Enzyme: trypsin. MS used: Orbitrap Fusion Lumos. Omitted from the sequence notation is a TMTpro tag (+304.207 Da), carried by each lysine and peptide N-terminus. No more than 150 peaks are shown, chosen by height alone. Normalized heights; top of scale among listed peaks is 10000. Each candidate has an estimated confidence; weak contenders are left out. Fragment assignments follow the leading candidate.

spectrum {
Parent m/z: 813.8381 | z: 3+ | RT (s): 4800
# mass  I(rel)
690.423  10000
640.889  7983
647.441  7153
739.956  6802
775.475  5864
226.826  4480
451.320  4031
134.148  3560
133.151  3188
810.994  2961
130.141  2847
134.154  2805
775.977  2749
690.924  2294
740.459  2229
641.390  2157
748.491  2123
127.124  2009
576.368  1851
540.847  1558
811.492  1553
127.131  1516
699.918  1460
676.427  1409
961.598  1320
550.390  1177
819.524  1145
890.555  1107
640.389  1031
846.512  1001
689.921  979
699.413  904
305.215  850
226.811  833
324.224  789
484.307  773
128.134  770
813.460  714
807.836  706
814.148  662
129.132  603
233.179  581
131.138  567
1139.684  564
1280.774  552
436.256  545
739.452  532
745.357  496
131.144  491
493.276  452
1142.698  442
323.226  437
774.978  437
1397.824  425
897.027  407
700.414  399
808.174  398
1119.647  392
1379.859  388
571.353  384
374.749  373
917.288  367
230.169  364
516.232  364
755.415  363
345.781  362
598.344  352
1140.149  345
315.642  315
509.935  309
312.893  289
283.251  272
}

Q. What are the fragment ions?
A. 127.12 tag reporter | 127.13 tag reporter | 128.13 tag reporter | 129.13 tag reporter | 130.14 tag reporter | 131.14 tag reporter | 131.14 tag reporter | 133.15 tag reporter | 134.15 tag reporter | 134.15 tag reporter | 305.22 whole tag | 324.22 y_3++ | 374.75 y_4++ | 451.32 y_1 | 484.31 b_3++ | 540.85 b_4++ | 550.39 y_2 | 576.37 b_5++ | 640.89 b_6++ | 641.39 b_6++ isotope | 647.44 y_3 | 690.42 b_7++ | 690.92 b_7++ isotope | 739.96 b_8++ | 740.46 b_8++ isotope | 748.49 y_4 | 775.48 b_9++ | 775.98 b_9++ isotope | 807.84 precursor-H2O+++ | 808.17 precursor-H2O+++ isotope | 810.99 b_10++ | 811.49 b_10++ isotope | 819.52 y_5 | 846.51 b_11++ | 890.56 y_6 | 897.03 b_12++ | 961.60 y_7 | 1142.70 y_9-NH3 | 1280.77 b_6

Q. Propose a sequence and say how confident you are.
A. TKELAEVVAAATPVK
Conf.: 99%

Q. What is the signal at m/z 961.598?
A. m/z 961.598 is identified as y_7, representing the last 7 residues (AAATPVK), charge 1+.

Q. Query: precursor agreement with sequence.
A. From the calculated m/z, 813.8383, an error of -0.2 ppm follows.